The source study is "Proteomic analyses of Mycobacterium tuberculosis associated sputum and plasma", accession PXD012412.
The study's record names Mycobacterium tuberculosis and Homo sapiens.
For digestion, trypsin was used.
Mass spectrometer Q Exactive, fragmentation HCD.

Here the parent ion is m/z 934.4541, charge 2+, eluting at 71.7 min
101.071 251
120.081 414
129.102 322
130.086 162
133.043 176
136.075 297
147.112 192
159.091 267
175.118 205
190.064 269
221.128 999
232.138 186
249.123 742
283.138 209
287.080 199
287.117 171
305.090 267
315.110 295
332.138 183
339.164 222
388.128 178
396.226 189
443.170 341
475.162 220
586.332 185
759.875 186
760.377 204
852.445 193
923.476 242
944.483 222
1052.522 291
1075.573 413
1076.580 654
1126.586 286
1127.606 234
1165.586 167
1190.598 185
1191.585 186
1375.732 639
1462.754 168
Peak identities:
147.112	y1+ +K
852.445	y6+
923.476	y7+ +A
1052.522	y8+ +E
1165.586	y9+ +L
1375.732	y11+ +PL
1462.754	y12+ +S
305.090	b2+ +[Carbamidomethyl]-C[Carbamidomethyl]S
129.102	y1-H2O+
130.086	y1-NH3+
287.080	b2-H2O+
388.128	b3-H2O+
475.162	b4-H2O+
190.064	a1+
120.081	F immonium
133.043	C(cam) immonium
Top candidate: [Carbamidomethyl]-C[Carbamidomethyl]STSPLLEAC[Carbamidomethyl]EFLRK [more likely than not]
Neutral mass: 1866.894 Da